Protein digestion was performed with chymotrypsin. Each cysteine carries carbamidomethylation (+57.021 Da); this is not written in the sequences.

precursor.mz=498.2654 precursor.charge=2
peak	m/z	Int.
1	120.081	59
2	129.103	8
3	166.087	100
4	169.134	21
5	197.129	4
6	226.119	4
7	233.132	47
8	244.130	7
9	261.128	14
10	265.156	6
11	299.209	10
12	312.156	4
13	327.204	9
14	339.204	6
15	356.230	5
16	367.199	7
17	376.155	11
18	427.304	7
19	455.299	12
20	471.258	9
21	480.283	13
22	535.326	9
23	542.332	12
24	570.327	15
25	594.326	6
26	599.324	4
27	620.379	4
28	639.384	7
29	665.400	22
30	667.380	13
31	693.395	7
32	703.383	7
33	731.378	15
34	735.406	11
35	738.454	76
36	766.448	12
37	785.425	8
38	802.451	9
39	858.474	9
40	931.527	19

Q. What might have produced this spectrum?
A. M(ox)LDKLGGVF (99%)

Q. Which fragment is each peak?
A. y1+ = 166.087, y2+ = 265.156, y6+ = 620.379, y7+ = 735.406, b2+ = 261.128, b3+ = 376.155, b7+ = 731.378, b2-CH4SO+ = 197.129, b3-CH4SO+ = 312.156, b5-H2O+ = 599.324, b7-CH4SO+ = 667.380, b8-CH4SO+ = 766.448, a2+ = 233.132, a7+ = 703.383, internal DK = 244.130, internal KLG = 299.209, internal LGGV = 327.204, internal KLGG = 356.230, immonium F = 120.081